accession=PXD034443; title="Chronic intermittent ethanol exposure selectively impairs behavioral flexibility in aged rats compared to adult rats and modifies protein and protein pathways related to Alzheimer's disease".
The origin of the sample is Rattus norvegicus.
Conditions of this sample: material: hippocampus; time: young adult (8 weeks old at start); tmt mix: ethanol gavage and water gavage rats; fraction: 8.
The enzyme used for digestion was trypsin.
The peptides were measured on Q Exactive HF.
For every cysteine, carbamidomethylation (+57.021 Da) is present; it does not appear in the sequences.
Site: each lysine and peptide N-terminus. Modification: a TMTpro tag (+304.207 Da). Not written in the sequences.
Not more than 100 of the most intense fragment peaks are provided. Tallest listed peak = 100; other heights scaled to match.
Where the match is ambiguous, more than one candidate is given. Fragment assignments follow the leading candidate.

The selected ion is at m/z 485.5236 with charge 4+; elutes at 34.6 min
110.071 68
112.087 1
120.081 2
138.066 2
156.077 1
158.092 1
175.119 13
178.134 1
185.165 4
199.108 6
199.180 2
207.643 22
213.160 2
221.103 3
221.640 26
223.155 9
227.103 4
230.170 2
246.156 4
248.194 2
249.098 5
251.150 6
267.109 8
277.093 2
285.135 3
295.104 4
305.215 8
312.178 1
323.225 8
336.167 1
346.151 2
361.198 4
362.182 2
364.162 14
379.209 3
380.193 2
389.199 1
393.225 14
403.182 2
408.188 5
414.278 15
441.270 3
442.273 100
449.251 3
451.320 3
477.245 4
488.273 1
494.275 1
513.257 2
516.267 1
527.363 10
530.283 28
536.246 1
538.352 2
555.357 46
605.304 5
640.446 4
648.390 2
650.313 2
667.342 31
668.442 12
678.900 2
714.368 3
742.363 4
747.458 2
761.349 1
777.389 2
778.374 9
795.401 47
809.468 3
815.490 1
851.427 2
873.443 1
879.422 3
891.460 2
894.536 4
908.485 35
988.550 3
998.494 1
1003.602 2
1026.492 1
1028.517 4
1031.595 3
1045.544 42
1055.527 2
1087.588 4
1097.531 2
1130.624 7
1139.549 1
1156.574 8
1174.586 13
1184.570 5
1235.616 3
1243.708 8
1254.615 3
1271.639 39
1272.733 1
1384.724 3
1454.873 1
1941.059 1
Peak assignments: b1 = 442.273 | H immonium = 110.071 | y6 = 795.401 | b2 = 555.357 | y8 = 1045.544 | y10 = 1271.639 | y7 = 908.485 | y5 = 667.342 | y4 = 530.283 | b1^2 = 221.640 | a1 = 414.278 | int. PEH = 364.162 | y3 = 393.225 | y9 = 1174.586 | y1 = 175.119 | b3 = 668.442 | a2 = 527.363 | int. HI-CO = 223.155 | y6-NH3 = 778.374 | intact tag = 305.215 | int. EH = 267.109 | y9-H2O = 1156.574 | int. HI = 251.150 | int. PE-CO = 199.108 | int. PEHIQ = 605.304 | int. EH-H2O = 249.098 | int. LPEH = 477.245 | a3 = 640.446 | y2 = 246.156 | y8-NH3 = 1028.517 | int. PEHIQH = 742.363 | b5 = 894.536 | int. PE = 227.103 | int. HF = 285.135 | b6 = 1031.595 | y11 = 1384.724 | int. HIQ = 379.209 | y10-NH3 = 1254.615 | y4-NH3 = 513.257 | int. EHI = 380.193 | int. PEH-H2O = 346.151 | F immonium = 120.081 | y7-NH3 = 891.460 | y5-NH3 = 650.313 | a6 = 1003.602 | int. QHH = 403.182 | int. EHI-H2O = 362.182 | R-NH3 immonium = 112.087 | int. HIQH = 516.267 | y1-NH3 = 158.092 | b8 = 1272.733
Possible identities:
1. HLLPEHIQHHFAR	0.99
Modified residues: only the fixed ones
Formula: C83[13C]7H136N26[15N]2O20
Theoretical neutral mass: 1938.0661 Da
Mass error: -0.4 ppm
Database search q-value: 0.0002
From protein: Mitochondrial intermediate peptidase (Mipep, Q01992)
Observed mass: 1938.065 Da
Residues whose order the peaks leave open: none